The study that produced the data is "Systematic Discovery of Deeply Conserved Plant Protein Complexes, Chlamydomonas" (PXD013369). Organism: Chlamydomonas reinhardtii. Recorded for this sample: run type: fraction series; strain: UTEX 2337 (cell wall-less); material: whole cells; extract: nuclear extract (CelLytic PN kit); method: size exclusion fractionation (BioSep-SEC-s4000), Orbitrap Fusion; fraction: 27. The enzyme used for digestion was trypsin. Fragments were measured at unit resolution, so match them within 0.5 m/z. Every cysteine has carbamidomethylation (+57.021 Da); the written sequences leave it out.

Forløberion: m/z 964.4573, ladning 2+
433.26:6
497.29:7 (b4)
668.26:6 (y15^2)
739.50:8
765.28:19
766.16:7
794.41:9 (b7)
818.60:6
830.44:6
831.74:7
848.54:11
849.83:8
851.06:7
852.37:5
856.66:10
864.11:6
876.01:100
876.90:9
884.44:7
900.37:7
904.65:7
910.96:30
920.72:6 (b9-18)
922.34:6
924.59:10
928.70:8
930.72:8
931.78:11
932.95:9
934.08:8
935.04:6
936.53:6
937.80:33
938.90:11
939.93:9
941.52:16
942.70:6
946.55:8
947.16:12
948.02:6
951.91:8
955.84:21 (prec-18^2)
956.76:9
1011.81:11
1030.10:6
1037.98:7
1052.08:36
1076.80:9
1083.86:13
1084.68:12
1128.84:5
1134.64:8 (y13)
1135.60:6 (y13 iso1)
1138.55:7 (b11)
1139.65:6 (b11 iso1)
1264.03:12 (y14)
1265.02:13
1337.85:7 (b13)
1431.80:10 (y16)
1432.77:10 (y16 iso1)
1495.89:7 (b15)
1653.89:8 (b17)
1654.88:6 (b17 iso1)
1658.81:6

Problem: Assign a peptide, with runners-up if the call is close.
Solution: {"NRPEPAEGSAEQASASAAGK": "near certain"}